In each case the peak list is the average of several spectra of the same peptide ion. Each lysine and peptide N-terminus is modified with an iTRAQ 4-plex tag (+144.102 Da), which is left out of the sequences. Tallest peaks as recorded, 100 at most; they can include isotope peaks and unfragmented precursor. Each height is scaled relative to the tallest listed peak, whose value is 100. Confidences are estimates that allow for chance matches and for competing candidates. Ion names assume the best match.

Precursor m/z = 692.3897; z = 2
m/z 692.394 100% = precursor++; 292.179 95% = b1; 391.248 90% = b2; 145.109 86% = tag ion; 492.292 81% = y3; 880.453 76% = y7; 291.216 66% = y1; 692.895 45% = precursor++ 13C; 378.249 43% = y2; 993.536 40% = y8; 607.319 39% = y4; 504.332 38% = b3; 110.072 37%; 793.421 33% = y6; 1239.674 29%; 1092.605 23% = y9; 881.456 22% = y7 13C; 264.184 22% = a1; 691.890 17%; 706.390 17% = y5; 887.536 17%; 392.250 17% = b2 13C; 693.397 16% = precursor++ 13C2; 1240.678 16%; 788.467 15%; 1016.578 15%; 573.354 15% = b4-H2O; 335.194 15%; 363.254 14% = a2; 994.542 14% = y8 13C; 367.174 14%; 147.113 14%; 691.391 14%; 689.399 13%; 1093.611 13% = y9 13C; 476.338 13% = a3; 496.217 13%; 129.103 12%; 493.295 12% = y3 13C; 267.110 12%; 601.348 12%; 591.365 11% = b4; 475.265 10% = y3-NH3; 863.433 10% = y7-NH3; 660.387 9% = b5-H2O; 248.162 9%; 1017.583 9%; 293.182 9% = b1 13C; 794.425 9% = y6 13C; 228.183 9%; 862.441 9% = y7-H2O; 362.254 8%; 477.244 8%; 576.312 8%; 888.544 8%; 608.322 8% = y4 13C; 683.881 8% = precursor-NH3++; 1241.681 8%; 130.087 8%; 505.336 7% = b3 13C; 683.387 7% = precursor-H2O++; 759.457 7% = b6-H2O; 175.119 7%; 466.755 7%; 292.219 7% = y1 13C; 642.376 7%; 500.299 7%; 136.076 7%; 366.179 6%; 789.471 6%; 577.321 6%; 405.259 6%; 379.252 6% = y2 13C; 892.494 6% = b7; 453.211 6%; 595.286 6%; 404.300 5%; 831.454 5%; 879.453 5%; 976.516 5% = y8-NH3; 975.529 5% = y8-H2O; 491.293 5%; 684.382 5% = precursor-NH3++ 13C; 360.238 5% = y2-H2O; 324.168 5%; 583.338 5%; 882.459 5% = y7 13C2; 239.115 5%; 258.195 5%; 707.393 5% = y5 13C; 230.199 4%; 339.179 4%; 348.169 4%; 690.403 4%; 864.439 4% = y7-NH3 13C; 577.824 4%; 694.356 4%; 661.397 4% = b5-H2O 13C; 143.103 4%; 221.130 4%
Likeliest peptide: FVISSVDNSK, 99%
PTMs: only the fixed ones
Intensity explained: 71%
Bond coverage: 9 of 9
Order not fixed by the main ion series: none

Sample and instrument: Sample from Plasmodium falciparum. Which fragmentation method? HCD.